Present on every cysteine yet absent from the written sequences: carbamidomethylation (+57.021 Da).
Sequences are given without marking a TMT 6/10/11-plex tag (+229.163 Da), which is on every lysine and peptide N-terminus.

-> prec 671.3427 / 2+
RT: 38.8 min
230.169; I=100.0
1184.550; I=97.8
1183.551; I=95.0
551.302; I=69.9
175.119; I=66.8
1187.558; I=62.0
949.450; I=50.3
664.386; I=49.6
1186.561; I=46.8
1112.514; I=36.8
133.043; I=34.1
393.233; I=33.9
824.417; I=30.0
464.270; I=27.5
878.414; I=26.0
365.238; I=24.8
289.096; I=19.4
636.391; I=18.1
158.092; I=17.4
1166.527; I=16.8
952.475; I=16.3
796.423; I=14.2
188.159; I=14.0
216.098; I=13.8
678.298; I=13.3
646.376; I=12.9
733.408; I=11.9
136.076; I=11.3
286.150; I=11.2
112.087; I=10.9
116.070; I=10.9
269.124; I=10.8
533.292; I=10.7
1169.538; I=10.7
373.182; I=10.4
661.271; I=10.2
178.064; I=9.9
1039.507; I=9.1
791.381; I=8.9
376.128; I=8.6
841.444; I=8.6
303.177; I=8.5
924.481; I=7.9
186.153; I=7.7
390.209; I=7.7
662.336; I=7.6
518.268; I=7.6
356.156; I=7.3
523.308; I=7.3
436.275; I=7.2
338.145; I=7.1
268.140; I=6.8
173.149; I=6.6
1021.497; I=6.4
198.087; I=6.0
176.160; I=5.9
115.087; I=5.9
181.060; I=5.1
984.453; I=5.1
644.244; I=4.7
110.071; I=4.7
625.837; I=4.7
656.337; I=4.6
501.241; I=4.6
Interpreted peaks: 175.119 = y1; 303.177 = y2; 390.209 = y3; 518.268 = y4; 678.298 = y5; 791.381 = y6; 878.414 = y7; 949.450 = y8; 393.233 = b1; 464.270 = b2; 551.302 = b3; 664.386 = b4; 824.417 = b5; 952.475 = b6; 1039.507 = b7; 158.092 = y1-NH3; 286.150 = y2-NH3; 373.182 = y3-NH3; 501.241 = y4-NH3; 661.271 = y5-NH3; 533.292 = b3-H2O; 646.376 = b4-H2O; 1021.497 = b7-H2O; 365.238 = a1; 436.275 = a2; 523.308 = a3; 636.391 = a4; 796.423 = a5; 924.481 = a6; 662.336 = p-H2O(2+); 198.087 = int QS-H2O; 216.098 = int QS; 289.096 = int CQ; 376.128 = int CQS; 112.087 = immonium R-NH3; 133.043 = immonium C(cam); 136.076 = immonium Y; 230.169 = intact tag
Peptide call: YASICQSQR
Confidence in the match: 0.99
Modified residues: only the fixed ones | Precursor error: -0.1 ppm | Share of listed intensity explained: 61% | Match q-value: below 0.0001 | Measured neutral mass: 1340.671 Da

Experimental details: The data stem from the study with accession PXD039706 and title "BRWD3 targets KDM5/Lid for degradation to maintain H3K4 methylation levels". Sample species: Drosophila melanogaster. Sample conditions: material: embryos; time: 18-24 h after egg laying; extract: anti-HA immunoprecipitation; mixed conditions: BRWD3-HA IP and Oregon-R control IP, 3 replicates each. Proteins were proteolysed with trypsin. For these measurements the instrument was Orbitrap Fusion and fragmentation was done by HCD.